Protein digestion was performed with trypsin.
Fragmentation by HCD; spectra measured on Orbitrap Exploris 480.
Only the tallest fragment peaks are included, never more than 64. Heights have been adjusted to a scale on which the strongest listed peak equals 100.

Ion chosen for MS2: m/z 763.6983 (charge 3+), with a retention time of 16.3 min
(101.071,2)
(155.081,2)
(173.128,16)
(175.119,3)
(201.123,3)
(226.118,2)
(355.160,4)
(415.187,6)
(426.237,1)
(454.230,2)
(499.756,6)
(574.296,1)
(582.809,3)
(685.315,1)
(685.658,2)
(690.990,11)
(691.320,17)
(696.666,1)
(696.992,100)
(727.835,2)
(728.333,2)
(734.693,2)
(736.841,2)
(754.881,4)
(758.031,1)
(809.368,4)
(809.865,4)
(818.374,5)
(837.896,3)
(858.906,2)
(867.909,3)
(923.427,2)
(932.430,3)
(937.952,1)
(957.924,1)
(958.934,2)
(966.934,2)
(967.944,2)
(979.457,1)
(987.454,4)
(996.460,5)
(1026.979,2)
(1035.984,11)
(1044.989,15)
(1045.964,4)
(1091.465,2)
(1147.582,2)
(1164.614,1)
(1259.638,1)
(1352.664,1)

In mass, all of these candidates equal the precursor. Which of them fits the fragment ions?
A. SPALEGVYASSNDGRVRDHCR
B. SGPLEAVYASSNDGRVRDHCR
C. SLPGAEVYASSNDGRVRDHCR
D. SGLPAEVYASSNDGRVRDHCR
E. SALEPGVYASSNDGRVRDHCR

Answer: C
Looking at matched b and y ions, we get 7 for A, 8 for B, 13 for C, 10 for D and 7 for E.

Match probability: 99%
Ions assigned: 175.119 y1+, 415.187 y3+, 499.756 y8++, 736.841 y13++, 818.374 y14++, 867.909 y15++, 932.430 y16++, 967.944 y17++, 996.460 y18++, 1044.989 y19++, 696.992 y19+++, 201.123 b2+, 426.237 b5+, 937.952 b18++, 727.835 y13-H2O++, 728.333 y13-NH3++, 809.368 y14-H2O++, 809.865 y14-NH3++, 858.906 y15-H2O++, 923.427 y16-H2O++, 958.934 y17-H2O++, 987.454 y18-H2O++, 1035.984 y19-H2O++, 173.128 a2+, 226.118 int(PGA), 355.160 int(PGAE), 454.230 int(PGAEV)